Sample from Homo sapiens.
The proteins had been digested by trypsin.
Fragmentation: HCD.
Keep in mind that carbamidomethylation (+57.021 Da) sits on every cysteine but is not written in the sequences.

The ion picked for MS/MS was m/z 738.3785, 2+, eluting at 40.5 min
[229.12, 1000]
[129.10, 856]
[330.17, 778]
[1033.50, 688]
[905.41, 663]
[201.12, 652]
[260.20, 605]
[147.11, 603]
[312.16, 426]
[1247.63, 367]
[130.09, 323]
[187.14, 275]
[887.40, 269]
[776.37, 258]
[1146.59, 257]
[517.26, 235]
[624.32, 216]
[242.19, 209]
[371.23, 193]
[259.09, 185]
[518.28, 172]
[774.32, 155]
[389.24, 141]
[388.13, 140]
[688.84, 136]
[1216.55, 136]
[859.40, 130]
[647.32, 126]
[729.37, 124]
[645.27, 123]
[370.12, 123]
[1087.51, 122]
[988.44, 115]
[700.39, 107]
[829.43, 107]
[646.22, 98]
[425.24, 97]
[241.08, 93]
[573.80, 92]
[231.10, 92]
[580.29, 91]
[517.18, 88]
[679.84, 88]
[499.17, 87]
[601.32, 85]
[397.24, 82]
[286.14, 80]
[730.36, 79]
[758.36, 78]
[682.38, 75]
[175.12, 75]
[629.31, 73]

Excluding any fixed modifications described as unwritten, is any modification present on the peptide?
Nope.

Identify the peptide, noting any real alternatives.
VETLKEEEEELK - 0.99

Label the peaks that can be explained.
  229.12 b(2)+
  129.10 y(1)-H2O+
  330.17 b(3)+
  1033.50 y(8)+
  905.41 y(7)+
  201.12 a(2)+
  260.20 y(2)+
  147.11 y(1)+
  312.16 b(3)-H2O+
  1247.63 y(10)+
  130.09 y(1)-NH3+
  887.40 y(7)-H2O+
  776.37 y(6)+
  1146.59 y(9)+
  517.26 y(8)++
  624.32 y(10)++
  242.19 y(2)-H2O+
  371.23 y(3)-H2O+
  259.09 int EE
  518.28 y(4)+
  389.24 y(3)+
  388.13 int EEE
  688.84 y(11)++
  1216.55 b(10)+
  647.32 y(5)+
  729.37 p-H2O++
  370.12 int EEE-H2O
  1087.51 b(9)+
  700.39 b(6)+
  829.43 b(7)+
  425.24 b(4)-H2O+
  241.08 int EE-H2O
  573.80 y(9)++
  231.10 int ET
  517.18 int EEEE
  679.84 y(11)-H2O++
  758.36 y(6)-H2O+
  682.38 b(6)-H2O+
  629.31 y(5)-H2O+

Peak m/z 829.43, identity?
Identity of m/z 829.43: b(7)+ - the first 7 residues (VETLKEE), charge 1+.

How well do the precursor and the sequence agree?
Using the theoretical m/z of 738.3774, one obtains an error of +1.5 ppm.

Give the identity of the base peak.
That peak, m/z 229.12, is b(2)+: the first 2 residues (VE), charge 1+.

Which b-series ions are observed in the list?
b2, b3, b6, b7, b9 and b10.